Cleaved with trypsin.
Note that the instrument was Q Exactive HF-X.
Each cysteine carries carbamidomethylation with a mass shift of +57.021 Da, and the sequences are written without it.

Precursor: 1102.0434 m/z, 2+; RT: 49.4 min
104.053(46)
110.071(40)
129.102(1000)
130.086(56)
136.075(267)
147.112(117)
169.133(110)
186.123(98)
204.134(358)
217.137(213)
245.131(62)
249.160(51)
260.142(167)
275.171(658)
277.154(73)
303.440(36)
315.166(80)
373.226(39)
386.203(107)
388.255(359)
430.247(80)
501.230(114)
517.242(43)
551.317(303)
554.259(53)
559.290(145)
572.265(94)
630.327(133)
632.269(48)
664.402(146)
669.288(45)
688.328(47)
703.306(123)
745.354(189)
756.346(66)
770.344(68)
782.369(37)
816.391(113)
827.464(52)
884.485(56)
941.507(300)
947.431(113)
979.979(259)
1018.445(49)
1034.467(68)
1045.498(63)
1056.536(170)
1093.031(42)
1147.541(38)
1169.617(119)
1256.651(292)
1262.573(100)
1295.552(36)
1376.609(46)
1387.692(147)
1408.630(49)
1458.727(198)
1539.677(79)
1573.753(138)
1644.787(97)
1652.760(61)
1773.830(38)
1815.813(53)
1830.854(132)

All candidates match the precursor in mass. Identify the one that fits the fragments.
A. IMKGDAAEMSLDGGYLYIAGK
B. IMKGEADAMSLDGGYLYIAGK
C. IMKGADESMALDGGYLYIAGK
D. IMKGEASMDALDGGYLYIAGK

Answer B: IMKGEADAMSLDGGYLYIAGK.

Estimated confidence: confident, 99%
Peak identities:
147.112	y1
204.134	y2
275.171	y3
388.255	y4
551.317	y5
664.402	y6
827.464	y7
884.485	y8
941.507	y9
1056.536	y10
1169.617	y11
1256.651	y12
1387.692	y13
1458.727	y14
1573.753	y15
1644.787	y16
1773.830	y17
1830.854	y18
979.979	y19(2+)
1045.498	y20(2+)
245.131	b2
373.226	b3
430.247	b4
559.290	b5
630.327	b6
745.354	b7
816.391	b8
947.431	b9
1034.467	b10
1147.541	b11
1262.573	b12
1376.609	b14
1539.677	b15
770.344	b15(2+)
1652.760	b16
1815.813	b17
129.102	y1-H2O
130.086	y1-NH3
186.123	y2-H2O
217.137	a2
1093.031	p-H2O(2+)
249.160	internal YL-CO
260.142	internal MK
277.154	internal YL
315.166	internal KGE
386.203	internal KGEA
104.053	imm(M)
136.075	imm(Y)